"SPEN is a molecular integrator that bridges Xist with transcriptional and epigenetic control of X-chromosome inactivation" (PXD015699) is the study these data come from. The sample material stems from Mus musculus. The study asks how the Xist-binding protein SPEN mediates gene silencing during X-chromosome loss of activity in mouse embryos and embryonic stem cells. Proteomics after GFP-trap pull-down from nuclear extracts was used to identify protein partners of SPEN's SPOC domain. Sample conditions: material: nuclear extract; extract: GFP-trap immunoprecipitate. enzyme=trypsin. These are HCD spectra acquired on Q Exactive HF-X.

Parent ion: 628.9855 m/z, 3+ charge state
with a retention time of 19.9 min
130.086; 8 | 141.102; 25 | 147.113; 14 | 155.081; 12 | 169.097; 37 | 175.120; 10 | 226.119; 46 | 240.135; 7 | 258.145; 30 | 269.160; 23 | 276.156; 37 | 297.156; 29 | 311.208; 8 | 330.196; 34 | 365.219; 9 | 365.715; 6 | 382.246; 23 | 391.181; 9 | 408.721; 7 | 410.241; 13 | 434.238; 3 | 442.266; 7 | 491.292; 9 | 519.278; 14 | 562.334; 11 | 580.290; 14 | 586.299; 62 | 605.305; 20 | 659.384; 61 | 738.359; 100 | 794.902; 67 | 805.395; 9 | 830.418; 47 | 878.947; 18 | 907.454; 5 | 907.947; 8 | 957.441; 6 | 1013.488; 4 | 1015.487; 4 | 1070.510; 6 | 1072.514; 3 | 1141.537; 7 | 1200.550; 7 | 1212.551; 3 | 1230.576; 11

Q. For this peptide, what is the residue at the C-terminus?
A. Residue: lysine (K).

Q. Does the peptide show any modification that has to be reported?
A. Nope.

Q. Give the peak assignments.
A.
130.09 → y1-NH3
141.10 → int(PA-CO)
147.11 → y1
155.08 → int(GP)
169.10 → int(PA)
226.12 → b3
258.15 → y2-H2O
269.16 → a4
276.16 → y2
297.16 → b4
382.25 → a5
391.18 → y3
410.24 → b5
519.28 → y4
586.30 → y16(3+)
605.31 → y17(3+)
738.36 → y13(2+)
794.90 → y14(2+)
805.40 → b16(2+)
830.42 → y15(2+)
878.95 → y16(2+)
907.45 → y17(2+)

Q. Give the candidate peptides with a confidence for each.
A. AGPALGEGERKANDKDEK
ID confidence: 99%
Other candidates: nothing close